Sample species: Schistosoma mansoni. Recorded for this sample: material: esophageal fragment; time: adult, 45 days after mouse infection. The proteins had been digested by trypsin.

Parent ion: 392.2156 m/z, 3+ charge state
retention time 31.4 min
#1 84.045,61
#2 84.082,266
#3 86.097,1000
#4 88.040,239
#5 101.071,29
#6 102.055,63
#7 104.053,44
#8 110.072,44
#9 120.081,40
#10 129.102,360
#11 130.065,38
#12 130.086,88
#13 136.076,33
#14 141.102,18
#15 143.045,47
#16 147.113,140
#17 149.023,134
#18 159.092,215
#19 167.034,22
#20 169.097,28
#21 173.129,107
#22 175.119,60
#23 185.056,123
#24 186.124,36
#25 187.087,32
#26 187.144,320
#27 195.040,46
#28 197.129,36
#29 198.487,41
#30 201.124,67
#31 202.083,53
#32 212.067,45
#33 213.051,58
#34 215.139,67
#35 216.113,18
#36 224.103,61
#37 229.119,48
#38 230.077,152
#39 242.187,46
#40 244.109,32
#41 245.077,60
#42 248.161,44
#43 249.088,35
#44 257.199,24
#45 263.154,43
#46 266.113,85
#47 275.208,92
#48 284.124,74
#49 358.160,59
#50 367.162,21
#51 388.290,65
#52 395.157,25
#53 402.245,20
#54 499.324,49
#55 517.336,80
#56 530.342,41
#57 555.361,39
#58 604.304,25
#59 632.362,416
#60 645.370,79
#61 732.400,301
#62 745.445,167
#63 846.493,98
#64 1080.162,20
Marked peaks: 147.113 -> y1 +K, 275.208 -> y2 +K, 388.290 -> y3 +I, 517.336 -> y4 +E, 632.362 -> y5 +D, 745.445 -> y6 +L, 846.493 -> y7 +T, 230.077 -> b2 +DN, 129.102 -> y1-H2O, 130.086 -> y1-NH3, 257.199 -> y2-H2O, 499.324 -> y4-H2O, 212.067 -> b2-H2O, 213.051 -> b2-NH3, 88.040 -> a1, 202.083 -> a2, 173.129 -> int. VT-CO, 187.144 -> int. TL-CO, 197.129 -> int. TL-H2O, 201.124 -> int. VT, 215.139 -> int. TL, 229.119 -> int. LD, 242.187 -> int. IK, 245.077 -> int. DE, 358.160 -> int. LDE, 84.045 -> Imm-E-H2O, 84.082 -> Imm-K-NH3, 86.097 -> Imm-L/I, 102.055 -> Imm-E
Plausible peptides:
1. DNVTLDEIKK (prob. 99%)
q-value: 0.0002; Stretches of unproven order: D1-N2